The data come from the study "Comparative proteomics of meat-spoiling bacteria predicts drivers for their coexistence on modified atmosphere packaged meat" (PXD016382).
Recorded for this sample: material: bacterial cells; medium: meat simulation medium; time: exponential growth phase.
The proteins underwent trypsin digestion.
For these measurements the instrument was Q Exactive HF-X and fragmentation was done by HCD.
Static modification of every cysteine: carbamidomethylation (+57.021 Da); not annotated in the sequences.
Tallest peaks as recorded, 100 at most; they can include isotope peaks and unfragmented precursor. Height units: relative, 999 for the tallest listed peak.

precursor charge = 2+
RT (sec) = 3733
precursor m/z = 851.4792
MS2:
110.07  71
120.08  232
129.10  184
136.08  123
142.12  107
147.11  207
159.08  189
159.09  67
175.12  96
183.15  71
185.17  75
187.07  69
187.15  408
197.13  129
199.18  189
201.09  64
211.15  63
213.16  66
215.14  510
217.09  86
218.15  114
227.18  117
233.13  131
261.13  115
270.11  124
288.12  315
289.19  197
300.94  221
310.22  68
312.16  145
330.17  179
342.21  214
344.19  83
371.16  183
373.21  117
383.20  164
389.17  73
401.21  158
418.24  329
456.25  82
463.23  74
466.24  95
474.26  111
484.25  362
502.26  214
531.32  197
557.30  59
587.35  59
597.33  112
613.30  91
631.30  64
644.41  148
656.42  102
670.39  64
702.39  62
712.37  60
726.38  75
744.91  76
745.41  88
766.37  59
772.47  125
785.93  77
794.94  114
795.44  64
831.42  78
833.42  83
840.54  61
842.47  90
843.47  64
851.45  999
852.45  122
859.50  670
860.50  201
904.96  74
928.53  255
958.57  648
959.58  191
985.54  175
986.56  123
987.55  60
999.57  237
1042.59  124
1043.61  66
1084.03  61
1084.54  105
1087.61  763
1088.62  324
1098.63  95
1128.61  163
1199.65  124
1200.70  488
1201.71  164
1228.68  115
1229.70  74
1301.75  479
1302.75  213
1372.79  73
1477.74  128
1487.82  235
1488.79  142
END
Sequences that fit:
#1 ITDATLEVSQLIEAAK (prob. 99%)
PTMs: none
Molecular formula: C74H128N18O27
Calculated mass: 1700.9196 Da
Share of listed intensity explained: 60%
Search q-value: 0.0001
From protein: Acetaldehyde dehydrogenase (BTBSAS_20015, A0A1D2LUF8)
Species: Brochothrix thermosphacta
Measured neutral mass: 1700.944 Da
Residues whose order the peaks leave open: none
Peak assignments: 129.10 [y1-H2O]; 147.11 [y1]; 159.08 [int DA-CO]; 187.07 [int DA]; 187.15 [a2]; 197.13 [b2-H2O]; 201.09 [int EA]; 215.14 [b2]; 217.09 [int TD]; 218.15 [y2]; 270.11 [int TDA-H2O]; 288.12 [int TDA]; 289.19 [y3]; 312.16 [b3-H2O]; 330.17 [b3]; 344.19 [int TLE]; 373.21 [a4]; 383.20 [b4-H2O]; 389.17 [int TDAT]; 401.21 [b4]; 418.24 [y4]; 474.26 [a5]; 484.25 [b5-H2O]; 502.26 [b5]; 531.32 [y5]; 597.33 [b6-H2O]; 644.41 [y6]; 726.38 [b7-H2O]; 772.47 [y7]; 785.93 [y15-H2O²⁺]; 794.94 [y15²⁺]; 795.44 [y15²⁺ 13C]; 842.47 [prec-H2O²⁺]; 859.50 [y8]; 860.50 [y8 13C]; 958.57 [y9]; 959.58 [y9 13C]; 1087.61 [y10]; 1088.62 [y10 13C]; 1200.70 [y11]; 1201.71 [y11 13C]; 1301.75 [y12]; 1302.75 [y12 13C]; 1372.79 [y13]; 1487.82 [y14]
Likely interfering peptide: LLDYAEAGDNIGALLR, charge 2, m/z 852.46; its peaks: 175.12 [y1]; 227.18 [b2]; 342.21 [b3]; 833.42 [b8]; 928.53 [y9]; 999.57 [y10]; 1128.61 [y11]; 1199.65 [y12]